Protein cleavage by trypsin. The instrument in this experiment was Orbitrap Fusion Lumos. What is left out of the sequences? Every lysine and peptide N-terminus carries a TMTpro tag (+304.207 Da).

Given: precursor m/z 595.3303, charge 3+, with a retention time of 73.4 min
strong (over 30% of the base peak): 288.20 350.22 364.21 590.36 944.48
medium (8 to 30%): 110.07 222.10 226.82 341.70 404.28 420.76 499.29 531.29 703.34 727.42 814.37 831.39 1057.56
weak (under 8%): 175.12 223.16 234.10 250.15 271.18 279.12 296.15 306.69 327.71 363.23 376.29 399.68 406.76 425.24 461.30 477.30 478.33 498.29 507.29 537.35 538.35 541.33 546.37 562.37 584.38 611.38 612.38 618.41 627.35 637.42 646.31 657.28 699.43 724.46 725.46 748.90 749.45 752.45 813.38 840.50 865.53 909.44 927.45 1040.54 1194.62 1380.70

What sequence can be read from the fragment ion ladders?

A neutral mass of 1782.969 Da follows from the precursor at m/z 595.3303 with charge 3+.

y ladder as read from the C-terminus, with water plus a proton (19.018) as the base:
y1 175.12: +156.10 = R
y2 288.20: +113.08 = L/I
y4 531.29: +243.09 = a gap, perhaps D + Q, or E + N, or G + W
y5 646.31: +115.02 = D
y6 703.34: +57.03 = G
y7 831.39: +128.05 = Q
y8 944.48: +113.09 = L/I
y9 1057.56: +113.08 = L/I
y10 1194.62: +137.06 = H
y11 1380.70: +186.08 = W
The last y ion falls 403.28 short of MH+, which corresponds to V with the terminal +304.21

Take a proton (1.007) as the start and read the b series from the N-terminus:
b1 404.28: +403.27 = V with the terminal +304.21
b2 590.36: +186.08 = W
b3 727.42: +137.06 = H
b4 840.50: +113.08 = L/I

What the steps support is VWHLLQGD{243.09}LR; they leave the rest open. Any L could be I.

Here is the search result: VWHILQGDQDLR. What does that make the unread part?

The gap of 243.09 is QD, calculated 243.086.
Its calculated mass is 1782.970 Da, and the precursor gives 1782.969.

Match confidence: 99%
Peak assignments: b3++ 364.21 | y2 288.20 | y8 944.48 | b2 590.36 | b1 404.28 | y7 831.39 | b3 727.42 | H immonium 110.07 | y6 703.34 | y9 1057.56 | b4++ 420.76 | y4 531.29 | y7-NH3 814.37 | a3 699.43 | y1 175.12 | a1 376.29 | a2 562.37 | b5++ 477.30 | y10 1194.62 | y7-H2O 813.38 | y2-NH3 271.18 | b6++ 541.33 | y5 646.31 | b4 840.50 | b8++ 627.35 | y11 1380.70 | y9-NH3 1040.54 | y8-NH3 927.45 | b10++ 748.90
Another precursor seems to contribute: GHLLPVIDVSK, 3+, precursor 596.04. Ions: b2 499.29 | y2 538.35 | b3 612.38 | y3 637.42 | b4 725.46 | y4 752.45 | y5 865.53